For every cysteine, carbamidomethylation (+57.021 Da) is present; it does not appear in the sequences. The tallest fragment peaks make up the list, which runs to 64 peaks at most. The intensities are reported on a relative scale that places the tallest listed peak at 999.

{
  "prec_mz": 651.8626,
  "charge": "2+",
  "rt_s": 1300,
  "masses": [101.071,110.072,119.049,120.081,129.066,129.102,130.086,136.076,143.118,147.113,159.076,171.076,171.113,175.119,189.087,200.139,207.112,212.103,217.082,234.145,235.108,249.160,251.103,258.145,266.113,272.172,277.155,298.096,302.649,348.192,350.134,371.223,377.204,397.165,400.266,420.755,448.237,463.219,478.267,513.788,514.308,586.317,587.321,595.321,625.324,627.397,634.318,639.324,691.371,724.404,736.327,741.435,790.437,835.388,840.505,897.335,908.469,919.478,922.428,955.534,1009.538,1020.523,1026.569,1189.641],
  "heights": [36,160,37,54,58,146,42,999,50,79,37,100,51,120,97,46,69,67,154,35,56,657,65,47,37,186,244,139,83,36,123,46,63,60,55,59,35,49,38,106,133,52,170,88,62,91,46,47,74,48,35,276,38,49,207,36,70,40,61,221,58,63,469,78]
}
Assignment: IYADVNLNKPR, probability 99%
Mods: none
Molecular formula: C58H95N17O17
Mass error: +1.1 ppm
Matched intensity: 64%
Bond coverage: 10 of 10
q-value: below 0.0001
Protein: non-specific serine/threonine protein kinase (EmuJ_000457900, A0A068XY46)
Labelled peaks: 175.119 is y1; 272.172 is y2; 400.266 is y3; 514.308 is y4; 627.397 is y5; 741.435 is y6; 371.223 is y6 2+; 840.505 is y7; 420.755 is y7 2+; 955.534 is y8; 478.267 is y8 2+; 1026.569 is y9; 513.788 is y9 2+; 1189.641 is y10; 595.321 is y10 2+; 277.155 is b2; 348.192 is b3; 463.219 is b4; 724.404 is y6-NH3; 1009.538 is y9-NH3; 586.317 is y10-H2O 2+; 249.160 is a2; 207.112 is int(YA-CO); 235.108 is int(YA); 350.134 is int(YAD); 136.076 is immonium Y
Probably co-isolated: TDYSSNWATEK (2+), giving 147.113 is y1; 217.082 is b2; 377.204 is y3; 448.237 is y4; 634.318 is y5; 922.428 is y8

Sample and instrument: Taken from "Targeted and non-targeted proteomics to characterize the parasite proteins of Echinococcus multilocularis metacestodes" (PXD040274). Sample species: Echinococcus multilocularis. The study characterises the proteome of in vitro grown Echinococcus multilocularis metacestodes, comparing vesicle tissue, vesicle fluid and conditioned culture medium, plus vesicle fluid from infected mice, and uses targeted proteomics to follow uptake of HA-tagged antigen B subunits. Recorded for this sample: material: metacestode vesicle tissue; method: nanoLC C18, Q Exactive, data-dependent label-free. Proteolysis was carried out with trypsin. Ion dissociation was performed by HCD.